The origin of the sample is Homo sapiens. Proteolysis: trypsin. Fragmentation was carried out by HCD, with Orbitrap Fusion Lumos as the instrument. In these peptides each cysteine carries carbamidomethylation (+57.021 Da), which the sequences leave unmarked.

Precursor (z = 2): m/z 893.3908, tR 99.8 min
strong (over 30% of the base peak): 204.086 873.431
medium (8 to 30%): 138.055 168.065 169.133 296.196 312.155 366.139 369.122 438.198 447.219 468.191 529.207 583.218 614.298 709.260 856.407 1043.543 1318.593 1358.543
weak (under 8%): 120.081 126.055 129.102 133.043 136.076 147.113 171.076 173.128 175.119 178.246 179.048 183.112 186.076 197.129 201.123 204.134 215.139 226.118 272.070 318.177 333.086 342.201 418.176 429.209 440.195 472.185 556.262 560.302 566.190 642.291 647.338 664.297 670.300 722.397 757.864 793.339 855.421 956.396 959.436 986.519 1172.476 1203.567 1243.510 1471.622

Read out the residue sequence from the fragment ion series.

Neutral mass 1784.767 Da (precursor m/z 893.3908, 2+).

The y-ion series, read from the C-terminus, with a start of 19.018 (water plus a proton):
y1 147.113: +128.095 = K
y2 204.134: +57.021 = G
y3 318.177: +114.043 = N
y4 447.219: +129.042 = E
y5 560.302: +113.083 = L/I
y6 647.338: +87.036 = S
y8 873.431: +226.093 = maybe E + P; order not shown
y9 986.519: +113.088 = L/I
y10 1043.543: +57.024 = G
y11 1203.567: +160.024 = C(+57.02)
y12 1318.593: +115.026 = D
Last y ion to whole peptide (MH+): 467.18 = a gap, left open

b ions read from the N-terminal end; the starting point is a proton (1.007):
b(n) 272.070: +271.063 = a gap, left open
b(n) 369.122: +97.052 = P
b(n) 468.191: +99.069 = V
b(n) 583.218: +115.027 = D

Putting the steps together: <271.063>PVDCGL<226.093>SLENGK. This is not a full sequence. L is written for L/I.

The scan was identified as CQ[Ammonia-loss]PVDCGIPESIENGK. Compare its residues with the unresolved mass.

271.063 = C[Carbamidomethyl]Q[Ammonia-loss] (calculated 271.063)
226.093 = PE (calculated 226.095)
Its calculated mass is 1784.771 Da, and the precursor gives 1784.767.

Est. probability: 90%
Annotated peaks: 147.113 [y1], 204.134 [y2], 318.177 [y3], 447.219 [y4], 560.302 [y5], 647.338 [y6], 873.431 [y8], 986.519 [y9], 1043.543 [y10], 1203.567 [y11], 1318.593 [y12], 757.864 [y14++], 272.070 [b2], 369.122 [b3], 468.191 [b4], 583.218 [b5], 129.102 [y1-H2O], 429.209 [y4-H2O], 855.421 [y8-H2O], 856.407 [y8-NH3], 566.190 [b5-NH3], 133.043 [a1], 440.195 [a4], 169.133 [internal-PV-CO], 173.128 [internal-SI-CO], 183.112 [internal-SI-H2O], 197.129 [internal-PV], 201.123 [internal-SI], 312.155 [internal-PVD], 333.086 [internal-DCG], 472.185 [internal-PVDC], 529.207 [internal-PVDCG], 556.262 [internal-PESIE], 642.291 [internal-PVDCGI], 670.300 [internal-PESIEN]